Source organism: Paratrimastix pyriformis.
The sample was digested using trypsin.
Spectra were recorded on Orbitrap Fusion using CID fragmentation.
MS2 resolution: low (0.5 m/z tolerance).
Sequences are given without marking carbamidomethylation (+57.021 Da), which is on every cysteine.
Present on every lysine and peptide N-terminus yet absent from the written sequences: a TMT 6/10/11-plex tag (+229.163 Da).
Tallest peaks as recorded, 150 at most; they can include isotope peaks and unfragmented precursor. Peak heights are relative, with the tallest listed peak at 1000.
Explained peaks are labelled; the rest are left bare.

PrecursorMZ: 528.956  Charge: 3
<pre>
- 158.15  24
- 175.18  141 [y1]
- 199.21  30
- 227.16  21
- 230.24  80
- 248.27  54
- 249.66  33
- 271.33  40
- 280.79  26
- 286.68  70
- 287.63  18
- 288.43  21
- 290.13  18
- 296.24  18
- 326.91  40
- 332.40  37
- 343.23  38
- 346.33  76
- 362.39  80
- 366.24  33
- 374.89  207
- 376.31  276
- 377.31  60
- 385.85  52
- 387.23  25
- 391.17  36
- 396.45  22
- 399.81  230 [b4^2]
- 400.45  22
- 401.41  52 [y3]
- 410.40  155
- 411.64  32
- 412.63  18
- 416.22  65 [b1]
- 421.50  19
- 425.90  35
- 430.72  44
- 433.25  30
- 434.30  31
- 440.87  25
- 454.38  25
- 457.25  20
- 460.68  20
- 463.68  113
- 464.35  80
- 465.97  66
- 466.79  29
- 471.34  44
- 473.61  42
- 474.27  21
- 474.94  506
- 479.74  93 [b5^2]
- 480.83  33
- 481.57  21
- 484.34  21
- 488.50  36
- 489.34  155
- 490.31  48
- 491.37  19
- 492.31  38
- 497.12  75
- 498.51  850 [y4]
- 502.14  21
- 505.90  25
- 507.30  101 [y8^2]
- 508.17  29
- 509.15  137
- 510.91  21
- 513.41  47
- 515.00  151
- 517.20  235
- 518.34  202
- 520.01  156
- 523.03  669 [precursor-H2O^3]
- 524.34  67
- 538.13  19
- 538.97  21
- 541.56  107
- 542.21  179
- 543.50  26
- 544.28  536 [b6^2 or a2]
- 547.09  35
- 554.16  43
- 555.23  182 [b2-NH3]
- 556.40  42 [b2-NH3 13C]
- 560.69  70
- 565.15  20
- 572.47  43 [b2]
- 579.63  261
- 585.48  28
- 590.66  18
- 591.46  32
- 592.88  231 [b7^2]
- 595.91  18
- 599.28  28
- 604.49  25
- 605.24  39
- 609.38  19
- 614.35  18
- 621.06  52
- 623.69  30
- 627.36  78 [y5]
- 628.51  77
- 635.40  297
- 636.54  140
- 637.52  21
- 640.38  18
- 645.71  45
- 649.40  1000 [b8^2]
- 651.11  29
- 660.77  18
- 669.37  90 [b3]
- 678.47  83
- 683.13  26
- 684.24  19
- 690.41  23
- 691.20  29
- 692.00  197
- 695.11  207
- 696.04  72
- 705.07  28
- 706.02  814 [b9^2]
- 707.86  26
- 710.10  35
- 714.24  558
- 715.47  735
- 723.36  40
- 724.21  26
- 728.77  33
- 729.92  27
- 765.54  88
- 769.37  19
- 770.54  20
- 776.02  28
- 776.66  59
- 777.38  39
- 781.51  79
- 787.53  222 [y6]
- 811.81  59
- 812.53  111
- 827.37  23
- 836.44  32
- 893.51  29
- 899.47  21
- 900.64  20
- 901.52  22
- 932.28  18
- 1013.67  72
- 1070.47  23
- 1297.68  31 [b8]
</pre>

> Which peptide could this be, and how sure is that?
- WRPECEPLLR [very strong, 99%]

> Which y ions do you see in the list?
y1, y3, y4, y5, y6 and y8.

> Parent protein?
non-specific serine/threonine protein kinase (PAPYR_9450, A0ABQ8U8A2), residues 527 to 536.

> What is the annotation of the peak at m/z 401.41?
The ion observed at m/z 401.41 is y3. It represents the last 3 residues (LLR), charge 1+.